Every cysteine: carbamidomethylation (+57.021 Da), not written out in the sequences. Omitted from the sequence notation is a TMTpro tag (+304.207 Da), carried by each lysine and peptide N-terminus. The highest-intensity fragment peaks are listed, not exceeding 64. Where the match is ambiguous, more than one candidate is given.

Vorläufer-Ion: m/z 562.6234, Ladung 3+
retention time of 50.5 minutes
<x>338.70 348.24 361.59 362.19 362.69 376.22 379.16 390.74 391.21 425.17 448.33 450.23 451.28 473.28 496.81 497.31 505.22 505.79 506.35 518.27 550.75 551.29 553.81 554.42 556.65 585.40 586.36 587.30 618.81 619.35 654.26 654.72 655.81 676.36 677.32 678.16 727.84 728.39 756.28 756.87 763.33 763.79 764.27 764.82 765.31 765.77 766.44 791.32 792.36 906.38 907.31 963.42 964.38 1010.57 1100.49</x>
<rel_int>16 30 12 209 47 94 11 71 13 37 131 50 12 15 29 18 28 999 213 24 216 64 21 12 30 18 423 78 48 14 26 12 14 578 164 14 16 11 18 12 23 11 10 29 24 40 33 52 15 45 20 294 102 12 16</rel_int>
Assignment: APIHGDDPEAFGR
Assignment confidence: 0.50
Competing matches: APLHGDDPEAFGR (confidence 0.50)
Mass alone cannot separate the I and L versions.
Neutral mass: 1684.848 Da
Ions assigned (best match): 450.23 [y4], 676.36 [y6], 791.32 [y7], 906.38 [y8], 963.42 [y9], 1100.49 [y10], 550.75 [y10++], 376.22 [b1], 586.36 [b3], 390.74 [b5++], 448.33 [b6++], 505.79 [b7++], 618.81 [b9++], 654.26 [b10++], 496.81 [b7-H2O++], 348.24 [a1], 362.19 [y3-NH3 or b4++], 556.65 [precursor-H2O+++], 451.28 [y4 13C], 587.30 [b3 13C], 677.32 [y6 13C], 792.36 [y7 13C], 907.31 [y8 13C], 964.38 [y9 13C]

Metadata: The material is from Streptomyces formicae. Recorded for this sample: material: whole-cell biomass; medium: SFM agar; time: 5 days growth. Protease: trypsin. Peptides were fragmented with CID and the spectra were recorded on Orbitrap Eclipse. Fragment masses are of low resolution, good to about 0.5 m/z.